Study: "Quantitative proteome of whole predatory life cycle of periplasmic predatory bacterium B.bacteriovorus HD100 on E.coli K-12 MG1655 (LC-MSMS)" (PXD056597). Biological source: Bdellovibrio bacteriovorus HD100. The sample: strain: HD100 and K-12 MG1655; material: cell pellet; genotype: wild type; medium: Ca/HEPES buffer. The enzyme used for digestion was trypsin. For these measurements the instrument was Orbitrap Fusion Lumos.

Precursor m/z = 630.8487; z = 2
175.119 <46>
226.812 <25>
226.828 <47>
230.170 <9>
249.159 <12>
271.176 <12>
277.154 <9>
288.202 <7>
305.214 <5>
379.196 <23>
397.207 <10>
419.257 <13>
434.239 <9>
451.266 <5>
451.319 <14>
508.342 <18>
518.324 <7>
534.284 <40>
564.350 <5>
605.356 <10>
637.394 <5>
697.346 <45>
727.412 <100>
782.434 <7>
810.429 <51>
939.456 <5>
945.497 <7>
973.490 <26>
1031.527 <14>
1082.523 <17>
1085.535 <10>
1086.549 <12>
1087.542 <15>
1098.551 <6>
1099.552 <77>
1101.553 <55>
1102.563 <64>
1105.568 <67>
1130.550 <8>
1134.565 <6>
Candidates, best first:
1) [+304.2071]-NDYLYLR | 99%
Error: -0.5 ppm | From protein: Protein GrpE (grpE, Q6MGQ3) | Organism: Bdellovibrio bacteriovorus | Measured neutral mass: 1259.683 Da | Order not fixed by the main ion series: none
Fragment matches: 175.119 y1 | 271.176 y2-NH3 | 288.202 y2 | 305.214 cleaved tag | 419.257 b1 | 434.239 y3-NH3 | 451.266 y3 | 534.284 b2 | 564.350 y4 | 697.346 b3 | 727.412 y5 | 782.434 a4 | 810.429 b4 | 945.497 a5 | 973.490 b5